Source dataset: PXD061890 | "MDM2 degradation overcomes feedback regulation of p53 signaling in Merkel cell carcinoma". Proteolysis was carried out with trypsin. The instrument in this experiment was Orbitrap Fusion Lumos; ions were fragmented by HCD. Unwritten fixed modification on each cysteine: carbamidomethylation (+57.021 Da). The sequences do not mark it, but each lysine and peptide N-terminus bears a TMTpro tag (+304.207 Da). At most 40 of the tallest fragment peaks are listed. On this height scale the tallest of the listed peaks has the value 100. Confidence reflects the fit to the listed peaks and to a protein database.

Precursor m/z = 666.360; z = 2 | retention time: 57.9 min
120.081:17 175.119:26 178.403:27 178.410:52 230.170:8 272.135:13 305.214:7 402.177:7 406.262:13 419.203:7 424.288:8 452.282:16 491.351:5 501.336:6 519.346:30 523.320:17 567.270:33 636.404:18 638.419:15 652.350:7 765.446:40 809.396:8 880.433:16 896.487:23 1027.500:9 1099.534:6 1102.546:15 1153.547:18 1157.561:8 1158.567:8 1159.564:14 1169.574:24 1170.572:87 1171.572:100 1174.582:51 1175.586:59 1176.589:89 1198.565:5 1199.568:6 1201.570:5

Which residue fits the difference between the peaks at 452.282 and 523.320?
They sit 71.038 apart, and that matches alanine (A) (residue mass 71.037).

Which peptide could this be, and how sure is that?
FALEMFNR, probability 99%

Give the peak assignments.
imm. F = 120.081; y_1 = 175.119; y_2-NH3 = 272.135; intact tag = 305.214; y_3-NH3 = 419.203; a_1 = 424.288; b_1 = 452.282; b_2 = 523.320; y_4 = 567.270; b_3 = 636.404; b_4 = 765.446; y_6 = 809.396; y_7 = 880.433; b_5 = 896.487

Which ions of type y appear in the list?
y1, y4, y6 and y7.

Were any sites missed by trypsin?
Count: 0.